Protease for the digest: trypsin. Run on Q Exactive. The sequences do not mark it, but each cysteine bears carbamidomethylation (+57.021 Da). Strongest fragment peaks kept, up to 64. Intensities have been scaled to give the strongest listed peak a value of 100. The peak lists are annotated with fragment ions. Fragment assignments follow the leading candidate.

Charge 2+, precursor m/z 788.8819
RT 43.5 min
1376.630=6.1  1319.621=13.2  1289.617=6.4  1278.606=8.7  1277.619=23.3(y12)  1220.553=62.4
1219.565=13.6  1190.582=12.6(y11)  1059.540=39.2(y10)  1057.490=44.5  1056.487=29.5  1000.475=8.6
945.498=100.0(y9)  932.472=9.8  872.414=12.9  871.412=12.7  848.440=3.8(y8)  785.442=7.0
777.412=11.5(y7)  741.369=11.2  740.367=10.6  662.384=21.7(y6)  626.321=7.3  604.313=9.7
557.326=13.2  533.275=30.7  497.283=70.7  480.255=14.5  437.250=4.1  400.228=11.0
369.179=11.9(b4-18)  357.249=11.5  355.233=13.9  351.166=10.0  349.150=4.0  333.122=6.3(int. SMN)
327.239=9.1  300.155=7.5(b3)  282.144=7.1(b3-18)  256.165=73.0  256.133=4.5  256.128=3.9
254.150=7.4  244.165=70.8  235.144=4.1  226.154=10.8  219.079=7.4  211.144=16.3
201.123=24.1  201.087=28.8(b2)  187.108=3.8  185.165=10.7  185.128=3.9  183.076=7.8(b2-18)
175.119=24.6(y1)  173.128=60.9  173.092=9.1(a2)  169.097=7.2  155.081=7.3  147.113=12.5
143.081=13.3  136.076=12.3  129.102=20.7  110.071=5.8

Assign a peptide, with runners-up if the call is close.
EAVSMNPADSSTIVR
Estimated confidence: 0.99
Also possible: n/a
Another precursor seems to contribute: AALVYGQMNEPPGAR, charge 2, m/z 787.39; its peaks: b2 143.081, b3 256.165, b4 355.233, y4 400.228, y5 497.283, y6 626.321, y7 740.367, y8 871.412, y10 1056.487